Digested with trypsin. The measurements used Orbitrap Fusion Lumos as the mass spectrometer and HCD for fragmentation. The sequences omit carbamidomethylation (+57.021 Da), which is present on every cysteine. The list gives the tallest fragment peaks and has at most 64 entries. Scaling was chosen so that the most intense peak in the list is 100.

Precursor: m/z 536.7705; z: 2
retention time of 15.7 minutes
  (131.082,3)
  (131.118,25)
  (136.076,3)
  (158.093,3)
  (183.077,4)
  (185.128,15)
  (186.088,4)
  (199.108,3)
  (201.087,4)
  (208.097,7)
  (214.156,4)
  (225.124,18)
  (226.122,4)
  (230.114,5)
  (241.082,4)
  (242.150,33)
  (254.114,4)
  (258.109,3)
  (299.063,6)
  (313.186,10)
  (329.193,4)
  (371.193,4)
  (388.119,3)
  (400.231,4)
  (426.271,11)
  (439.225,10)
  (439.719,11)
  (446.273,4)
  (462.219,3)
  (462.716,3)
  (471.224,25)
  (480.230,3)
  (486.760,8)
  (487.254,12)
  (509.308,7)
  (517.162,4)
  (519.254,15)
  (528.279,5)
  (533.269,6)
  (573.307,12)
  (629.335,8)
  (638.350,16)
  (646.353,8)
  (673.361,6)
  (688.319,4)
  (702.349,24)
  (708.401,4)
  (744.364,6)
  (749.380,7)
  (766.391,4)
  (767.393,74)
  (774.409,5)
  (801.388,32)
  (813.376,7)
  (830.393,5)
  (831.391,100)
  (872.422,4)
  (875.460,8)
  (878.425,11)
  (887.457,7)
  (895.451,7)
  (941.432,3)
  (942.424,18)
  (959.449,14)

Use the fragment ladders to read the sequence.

The 2+ precursor ion, m/z 536.7705, has neutral mass 1071.526 Da.

y series (read from the C-terminus; start 19.018, water plus a proton):
y1 185.128: +166.110 = R(+10.01)
y2 313.186: +128.058 = Q
y3 426.271: +113.085 = L/I
y4 573.307: +147.036 = M(+15.99)
y5 702.349: +129.042 = E
y6 831.391: +129.042 = E
y7 959.449: +128.058 = Q
Step from the final y ion to the whole peptide (MH+): 113.08 = L/I

b ions read from the N-terminal end; the starting point is a proton (1.007):
b2 242.150: +241.143 = a gap, perhaps L/I + Q
b3 371.193: +129.043 = E

The peptide LQEEM[+15.9949]LQR[+10.0083] is the match, with a theoretical mass of 1071.526 Da. The steps do not tell L from I, so the letters chosen there are not shown by the ladders.

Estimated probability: 0.99
Identified fragments: 831.391 y6; 767.393 y6-64; 242.150 b2; 471.224 y7-18(2+); 702.349 y5; 225.124 b2-17; 942.424 y7-17; 638.350 y5-64; 185.128 y1; 959.449 y7; 573.307 y4; 426.271 y3; 313.186 y2; 509.308 y4-64; 895.451 y7-64; 813.376 y6-18; 230.114 int. QE-28; 214.156 a2; 371.193 b3; 480.230 y7(2+); 941.432 y7-18; 258.109 int. QE